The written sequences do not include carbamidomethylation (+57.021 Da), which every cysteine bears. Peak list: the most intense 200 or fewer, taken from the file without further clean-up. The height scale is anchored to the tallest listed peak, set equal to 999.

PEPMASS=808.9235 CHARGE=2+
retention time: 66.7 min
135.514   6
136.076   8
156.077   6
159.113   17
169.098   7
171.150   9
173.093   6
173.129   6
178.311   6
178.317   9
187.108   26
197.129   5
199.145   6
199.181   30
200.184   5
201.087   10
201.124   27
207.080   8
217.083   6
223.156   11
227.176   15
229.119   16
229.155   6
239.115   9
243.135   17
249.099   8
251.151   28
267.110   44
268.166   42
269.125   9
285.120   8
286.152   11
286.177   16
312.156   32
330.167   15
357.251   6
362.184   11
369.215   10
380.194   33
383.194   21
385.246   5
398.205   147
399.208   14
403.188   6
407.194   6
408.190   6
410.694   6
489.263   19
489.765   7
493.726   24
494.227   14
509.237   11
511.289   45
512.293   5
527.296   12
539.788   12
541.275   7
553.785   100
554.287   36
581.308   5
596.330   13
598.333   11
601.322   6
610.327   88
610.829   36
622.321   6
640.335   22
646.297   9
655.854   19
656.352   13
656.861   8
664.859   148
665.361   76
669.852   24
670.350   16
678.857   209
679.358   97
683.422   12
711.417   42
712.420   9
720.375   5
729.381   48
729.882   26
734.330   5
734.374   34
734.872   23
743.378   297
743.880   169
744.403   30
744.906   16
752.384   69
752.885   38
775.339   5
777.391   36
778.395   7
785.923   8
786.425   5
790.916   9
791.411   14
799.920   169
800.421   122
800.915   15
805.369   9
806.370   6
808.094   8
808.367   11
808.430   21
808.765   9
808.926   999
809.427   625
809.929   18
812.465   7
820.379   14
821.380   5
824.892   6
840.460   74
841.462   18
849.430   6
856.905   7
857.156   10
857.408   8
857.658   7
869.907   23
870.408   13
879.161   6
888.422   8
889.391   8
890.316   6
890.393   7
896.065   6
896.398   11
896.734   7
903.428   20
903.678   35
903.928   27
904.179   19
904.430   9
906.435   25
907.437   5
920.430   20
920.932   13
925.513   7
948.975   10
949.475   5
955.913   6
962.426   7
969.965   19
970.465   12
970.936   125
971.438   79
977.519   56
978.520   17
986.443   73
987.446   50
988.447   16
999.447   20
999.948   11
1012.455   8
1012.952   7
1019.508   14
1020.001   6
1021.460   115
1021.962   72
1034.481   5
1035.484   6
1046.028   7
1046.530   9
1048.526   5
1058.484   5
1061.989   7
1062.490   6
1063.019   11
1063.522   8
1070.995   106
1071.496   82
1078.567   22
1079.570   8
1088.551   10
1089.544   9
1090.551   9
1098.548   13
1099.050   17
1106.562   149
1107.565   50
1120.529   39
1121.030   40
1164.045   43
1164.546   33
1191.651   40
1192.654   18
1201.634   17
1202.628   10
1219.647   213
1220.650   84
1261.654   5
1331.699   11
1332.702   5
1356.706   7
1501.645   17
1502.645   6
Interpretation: ERLQAIEHELHEL 0.99
Bond coverage: 11 of 12
Protein's organism: Homo sapiens
Observed mass: 1615.832 Da
Order not shown by the fragments: L3-Q4
Ion assignments: 223.156 (int. LH-CO), 239.115 (int. EH-CO), 243.135 (y(2)-H2O), 249.099 (int. EH-H2O), 251.151 (int. LH), 267.110 (int. EH), 269.125 (b(2)-NH3), 286.152 (b(2)), 380.194 (y(3)-H2O), 398.205 (y(3)), 399.208 (y(3) isotope), 489.263 (b(8)^2+), 489.765 (b(8)^2+ isotope), 509.237 (int. IEHE), 511.289 (y(4)), 512.293 (y(4) isotope), 527.296 (b(4)), 553.785 (b(9)^2+), 554.287 (b(9)^2+ isotope), 581.308 (b(5)-NH3), 598.333 (b(5)), 601.322 (b(10)-H2O^2+), 610.327 (b(10)^2+), 610.829 (b(10)^2+ isotope), 622.321 (y(5)-H2O), 640.335 (y(5)), 669.852 (b(11)-H2O^2+), 670.350 (b(11)-H2O^2+ isotope), 678.857 (b(11)^2+), 679.358 (b(11)^2+ isotope), 683.422 (a(6)), 711.417 (b(6)), 712.420 (b(6) isotope), 734.374 (b(12)-H2O^2+), 734.872 (b(12)-H2O^2+ isotope), 743.378 (b(12)^2+), 743.880 (b(12)^2+ isotope), 744.403 (y(12)^2+), 744.906 (y(12)^2+ isotope), 777.391 (y(6)), 778.395 (y(6) isotope), 799.920 (prec-H2O^2+), 800.421 (prec-H2O^2+ isotope), 808.926 (prec^2+), 809.427 (prec^2+ isotope), 809.929 (prec^2+ 2nd isotope), 812.465 (a(7)), 840.460 (b(7)), 841.462 (b(7) isotope), 888.422 (y(7)-H2O), 906.435 (y(7)), 907.437 (y(7) isotope), 977.519 (b(8)), 978.520 (b(8) isotope), 1078.567 (a(9)), 1079.570 (a(9) isotope), 1088.551 (b(9)-H2O), 1106.562 (b(9)), 1107.565 (b(9) isotope), 1191.651 (a(10)), 1192.654 (a(10) isotope), 1201.634 (b(10)-H2O), 1202.628 (b(10)-H2O isotope), 1219.647 (b(10)), 1220.650 (b(10) isotope), 1331.699 (y(11)), 1332.702 (y(11) isotope), 1356.706 (b(11))

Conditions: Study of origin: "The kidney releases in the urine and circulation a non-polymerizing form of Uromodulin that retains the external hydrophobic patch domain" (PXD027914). Species: Homo sapiens. Conditions of this sample: method: Orbitrap Fusion Lumos, chymotrypsin digest, EThcD. Proteolysis was carried out with chymotrypsin. Fragmentation type: HCD.